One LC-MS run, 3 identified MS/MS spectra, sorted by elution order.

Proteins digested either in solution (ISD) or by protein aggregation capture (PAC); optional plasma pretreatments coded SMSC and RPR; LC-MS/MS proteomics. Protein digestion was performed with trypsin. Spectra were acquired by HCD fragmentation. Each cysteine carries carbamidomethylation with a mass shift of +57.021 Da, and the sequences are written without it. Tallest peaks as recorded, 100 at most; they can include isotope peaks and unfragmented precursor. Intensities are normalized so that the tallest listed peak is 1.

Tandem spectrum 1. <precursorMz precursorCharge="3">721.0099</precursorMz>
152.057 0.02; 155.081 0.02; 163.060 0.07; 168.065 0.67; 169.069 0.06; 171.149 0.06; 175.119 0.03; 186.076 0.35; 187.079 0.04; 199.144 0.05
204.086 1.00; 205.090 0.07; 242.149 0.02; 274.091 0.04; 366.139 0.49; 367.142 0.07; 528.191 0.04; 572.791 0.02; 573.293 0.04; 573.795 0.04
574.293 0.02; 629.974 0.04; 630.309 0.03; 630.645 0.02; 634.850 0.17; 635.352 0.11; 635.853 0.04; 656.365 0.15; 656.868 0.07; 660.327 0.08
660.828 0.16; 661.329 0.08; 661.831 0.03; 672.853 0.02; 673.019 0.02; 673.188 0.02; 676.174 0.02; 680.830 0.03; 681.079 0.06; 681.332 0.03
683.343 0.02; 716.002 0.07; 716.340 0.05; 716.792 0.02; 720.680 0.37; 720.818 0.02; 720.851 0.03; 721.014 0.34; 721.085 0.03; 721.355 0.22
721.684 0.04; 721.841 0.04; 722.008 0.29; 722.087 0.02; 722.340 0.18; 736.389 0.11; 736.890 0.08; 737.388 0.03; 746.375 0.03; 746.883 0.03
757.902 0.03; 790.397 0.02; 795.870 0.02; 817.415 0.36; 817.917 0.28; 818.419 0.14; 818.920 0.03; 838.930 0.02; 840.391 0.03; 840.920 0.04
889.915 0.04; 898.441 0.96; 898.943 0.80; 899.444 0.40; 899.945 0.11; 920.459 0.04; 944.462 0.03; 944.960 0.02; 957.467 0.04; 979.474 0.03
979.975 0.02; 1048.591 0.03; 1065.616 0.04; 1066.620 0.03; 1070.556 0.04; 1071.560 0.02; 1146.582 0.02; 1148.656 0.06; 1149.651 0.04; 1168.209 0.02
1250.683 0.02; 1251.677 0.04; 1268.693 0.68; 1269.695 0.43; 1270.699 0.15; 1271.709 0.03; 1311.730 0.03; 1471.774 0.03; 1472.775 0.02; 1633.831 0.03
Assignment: VVLGAHNLSR carrying about 1095 Da of N-glycan of unsettled composition
Match probability: 90%
Other contenders: none in contention
Measured neutral mass: 2160.008 Da
What each peak is:
204.086  HexNAc
898.441  Y4++
898.943  Y4++ 13C
1268.693  Y1+
168.065  HexNAc-2H2O
366.139  HexHexNAc
1269.695  Y1+ 13C
899.444  Y4++ 13C2
817.415  Y3++
186.076  HexNAc-H2O
721.014  parent+++
817.917  Y3++ 13C
634.850  Y1++
1270.699  Y1+ 13C2
818.419  Y3++ 13C2
736.389  y(7)-H2O+
899.945  Y4++ 13C3
635.352  Y1++ 13C
205.090  HexNAc 13C
367.142  HexHexNAc 13C
171.149  a(2)+
169.069  HexNAc-2H2O 13C
199.144  b(2)+
1065.616  Y0+
528.191  Hex2HexNAc
635.853  Y1++ 13C2
187.079  HexNAc-H2O 13C
175.119  y(1)+
818.920  Y3++ 13C3
1271.709  Y1+ 13C3
1066.620  Y0+ 13C
737.388  y(7)-H2O+ 13C
1633.831  Y3+
979.474  Y5++
1471.774  Y2+
1472.775  Y2+ 13C
242.149  internal LGA
979.975  Y5++ 13C

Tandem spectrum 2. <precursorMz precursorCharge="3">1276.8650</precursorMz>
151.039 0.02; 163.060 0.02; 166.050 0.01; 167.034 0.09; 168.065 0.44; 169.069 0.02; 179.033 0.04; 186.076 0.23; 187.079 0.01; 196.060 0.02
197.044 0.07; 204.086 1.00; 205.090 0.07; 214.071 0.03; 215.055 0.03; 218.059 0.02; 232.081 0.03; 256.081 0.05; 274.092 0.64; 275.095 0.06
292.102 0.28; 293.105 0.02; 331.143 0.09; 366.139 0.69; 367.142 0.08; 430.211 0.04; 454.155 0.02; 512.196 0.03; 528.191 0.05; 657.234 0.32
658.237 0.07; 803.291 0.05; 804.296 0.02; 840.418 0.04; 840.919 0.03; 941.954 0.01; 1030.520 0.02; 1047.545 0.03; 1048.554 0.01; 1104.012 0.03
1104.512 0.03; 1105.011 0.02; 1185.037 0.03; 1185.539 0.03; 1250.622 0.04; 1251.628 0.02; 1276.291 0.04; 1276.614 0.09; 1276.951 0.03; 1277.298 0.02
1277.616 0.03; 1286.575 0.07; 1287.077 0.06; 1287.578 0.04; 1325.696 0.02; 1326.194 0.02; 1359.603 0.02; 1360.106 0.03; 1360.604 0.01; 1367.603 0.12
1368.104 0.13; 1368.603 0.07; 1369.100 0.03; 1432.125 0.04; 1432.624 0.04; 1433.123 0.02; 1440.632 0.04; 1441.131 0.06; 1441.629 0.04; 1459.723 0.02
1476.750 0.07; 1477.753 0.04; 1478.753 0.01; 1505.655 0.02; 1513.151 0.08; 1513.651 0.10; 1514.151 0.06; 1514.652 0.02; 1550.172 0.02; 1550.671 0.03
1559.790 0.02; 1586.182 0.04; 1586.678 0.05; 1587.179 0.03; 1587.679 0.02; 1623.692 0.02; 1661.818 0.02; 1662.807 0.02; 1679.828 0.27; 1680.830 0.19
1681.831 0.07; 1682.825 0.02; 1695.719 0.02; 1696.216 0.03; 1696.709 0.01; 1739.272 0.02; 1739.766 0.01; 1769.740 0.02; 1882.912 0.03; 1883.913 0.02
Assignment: CGLVPVLAENYN(HexNAc4Hex5Fuc1NeuAc2)K via the M+1 peak
Match probability: 90%
Other contenders: none in contention
Chemical formula: C155H251N23O85S
Measured neutral mass: 3827.573 Da (M+1 peak)
What each peak is:
204.086  HexNAc
366.139  HexHexNAc
274.092  NeuAc-H2O
168.065  HexNAc-2H2O
657.234  HexHexNAcNeuAc
292.102  NeuAc
1679.828  Y1+
186.076  HexNAc-H2O
1680.830  Y1+ 13C
331.143  b(3)+
367.142  HexHexNAc 13C
1681.831  Y1+ 13C2
658.237  HexHexNAcNeuAc 13C
1476.750  Y0+
205.090  HexNAc 13C
275.095  NeuAc-H2O 13C
528.191  Hex2HexNAc
840.418  Y1++
430.211  b(4)+
1477.753  Y0+ 13C
1047.545  y(9)+
1185.037  Y5++
840.919  Y1++ 13C
512.196  HexHexNAcFuc
1104.012  Y4++
1185.539  Y5++ 13C
1104.512  Y4++ 13C
1882.912  Y2+
169.069  HexNAc-2H2O 13C
293.105  NeuAc 13C
1883.913  Y2+ 13C
218.059  b(2)+
1682.825  Y1+ 13C3
1030.520  y(9)-NH3+
1105.011  Y4++ 13C2
187.079  HexNAc-H2O 13C
941.954  Y2++
1478.753  Y0+ 13C2
1048.554  y(9)+ 13C

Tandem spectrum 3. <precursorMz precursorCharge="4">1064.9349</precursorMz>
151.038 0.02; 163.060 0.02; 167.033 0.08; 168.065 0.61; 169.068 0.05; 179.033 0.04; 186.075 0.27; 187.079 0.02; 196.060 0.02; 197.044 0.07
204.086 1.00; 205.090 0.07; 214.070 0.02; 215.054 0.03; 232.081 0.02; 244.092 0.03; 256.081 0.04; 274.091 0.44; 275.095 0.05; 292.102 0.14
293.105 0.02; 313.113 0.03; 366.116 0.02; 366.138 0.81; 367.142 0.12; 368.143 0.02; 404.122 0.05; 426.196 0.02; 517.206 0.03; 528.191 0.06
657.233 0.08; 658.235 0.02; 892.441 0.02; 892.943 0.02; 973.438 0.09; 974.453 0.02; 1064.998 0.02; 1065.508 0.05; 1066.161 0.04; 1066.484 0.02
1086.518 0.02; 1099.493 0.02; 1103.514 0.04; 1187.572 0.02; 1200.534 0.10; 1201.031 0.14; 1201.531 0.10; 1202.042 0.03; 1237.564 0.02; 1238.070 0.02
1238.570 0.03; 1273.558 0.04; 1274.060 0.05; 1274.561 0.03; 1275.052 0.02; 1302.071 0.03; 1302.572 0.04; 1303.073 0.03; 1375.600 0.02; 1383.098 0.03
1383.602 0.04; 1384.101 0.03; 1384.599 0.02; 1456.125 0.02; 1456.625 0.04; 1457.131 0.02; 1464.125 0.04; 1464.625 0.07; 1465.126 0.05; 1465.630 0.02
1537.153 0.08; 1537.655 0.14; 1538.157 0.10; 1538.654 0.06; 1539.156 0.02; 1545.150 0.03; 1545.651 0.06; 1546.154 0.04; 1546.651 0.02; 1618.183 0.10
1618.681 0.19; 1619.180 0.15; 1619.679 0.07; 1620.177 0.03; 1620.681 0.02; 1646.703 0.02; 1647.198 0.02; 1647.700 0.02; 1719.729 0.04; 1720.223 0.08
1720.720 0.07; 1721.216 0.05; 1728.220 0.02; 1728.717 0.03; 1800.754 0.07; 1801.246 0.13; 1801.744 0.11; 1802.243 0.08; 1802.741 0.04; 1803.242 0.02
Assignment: DQCIVDDITYNVN(HexNAc4Hex5Fuc1NeuAc1)DTFHK
Match probability: 90%
Other contenders: none in contention
Chemical formula: C173H270N30O91S
Measured neutral mass: 4255.710 Da
What each peak is:
204.086  HexNAc
366.138  HexHexNAc
168.065  HexNAc-2H2O
274.091  NeuAc-H2O
186.075  HexNAc-H2O
1201.031  Y1++ 13C
292.102  NeuAc
367.142  HexHexNAc 13C
1201.531  Y1++ 13C2
1200.534  Y1++
657.233  HexHexNAcNeuAc
205.090  HexNAc 13C
1464.625  Y4++ 13C
1545.651  Y5++ 13C
528.191  Hex2HexNAc
404.122  b(3)+
275.095  NeuAc-H2O 13C
1274.060  Y1+Fuc++ 13C
1465.126  Y4++ 13C2
169.068  HexNAc-2H2O 13C
1302.572  Y2++ 13C
1546.154  Y5++ 13C2
1383.602  Y3++ 13C
1464.125  Y4++
1273.558  Y1+Fuc++
1545.150  Y5++
1202.042  Y1++ 13C3
1274.561  Y1+Fuc++ 13C2
1383.098  Y3++
1384.101  Y3++ 13C2
244.092  b(2)+
1302.071  Y2++
1303.073  Y2++ 13C2
517.206  b(4)+
1465.630  Y4++ 13C3
1546.651  Y5++ 13C3
658.235  HexHexNAcNeuAc 13C
187.079  HexNAc-H2O 13C
1384.599  Y3++ 13C3
368.143  HexHexNAc 13C2
1275.052  Y1+Fuc++ 13C3
293.105  NeuAc 13C